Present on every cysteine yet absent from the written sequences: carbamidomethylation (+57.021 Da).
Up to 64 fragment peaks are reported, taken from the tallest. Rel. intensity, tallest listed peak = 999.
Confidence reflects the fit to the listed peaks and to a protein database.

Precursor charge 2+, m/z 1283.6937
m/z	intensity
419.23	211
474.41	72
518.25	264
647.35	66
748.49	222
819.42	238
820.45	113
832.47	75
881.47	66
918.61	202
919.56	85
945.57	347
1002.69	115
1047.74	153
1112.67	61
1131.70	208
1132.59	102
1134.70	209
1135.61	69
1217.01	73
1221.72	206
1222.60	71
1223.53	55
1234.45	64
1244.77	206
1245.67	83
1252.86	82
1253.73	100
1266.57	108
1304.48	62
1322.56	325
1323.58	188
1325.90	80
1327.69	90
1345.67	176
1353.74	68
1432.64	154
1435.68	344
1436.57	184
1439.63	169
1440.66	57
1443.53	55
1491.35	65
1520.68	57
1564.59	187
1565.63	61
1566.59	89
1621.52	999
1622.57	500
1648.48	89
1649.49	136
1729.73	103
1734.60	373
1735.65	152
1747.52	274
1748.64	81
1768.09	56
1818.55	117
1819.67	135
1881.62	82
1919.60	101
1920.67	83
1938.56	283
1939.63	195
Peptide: VKLTVSGFLGELTSSEVATEVPFR
Conf.: 0.99
Modified residues: none | Calculated monoisotopic mass: 2565.3690 Da | Error: +1.5 ppm | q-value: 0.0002 | Neutral mass: 2565.373 Da
Explained peaks:
419.23 y(3)+
518.25 y(4)+
647.35 y(5)+
748.49 y(6)+
819.42 y(7)+
820.45 y(7)+ isotope
832.47 b(8)+
918.61 y(8)+
919.56 y(8)+ isotope
945.57 b(9)+
1002.69 b(10)+
1047.74 y(9)+
1131.70 b(11)+
1132.59 b(11)+ isotope
1134.70 y(10)+
1135.61 y(10)+ isotope
1221.72 y(11)+
1222.60 y(11)+ isotope
1234.45 y(23)++
1244.77 b(12)+
1245.67 b(12)+ isotope
1304.48 y(12)-H2O+
1322.56 y(12)+
1323.58 y(12)+ isotope
1327.69 b(13)-H2O+
1345.67 b(13)+
1432.64 b(14)+
1435.68 y(13)+
1436.57 y(13)+ isotope
1564.59 y(14)+
1565.63 y(14)+ isotope
1621.52 y(15)+
1622.57 y(15)+ isotope
1734.60 y(16)+
1735.65 y(16)+ isotope

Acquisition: Species of origin: Rattus norvegicus. Experimental condition: strain: Brown Norway; material: retina. Peptides were produced with trypsin as the protease. Measured on LTQ Orbitrap Velos. Fragment masses are of low resolution, good to about 0.5 m/z.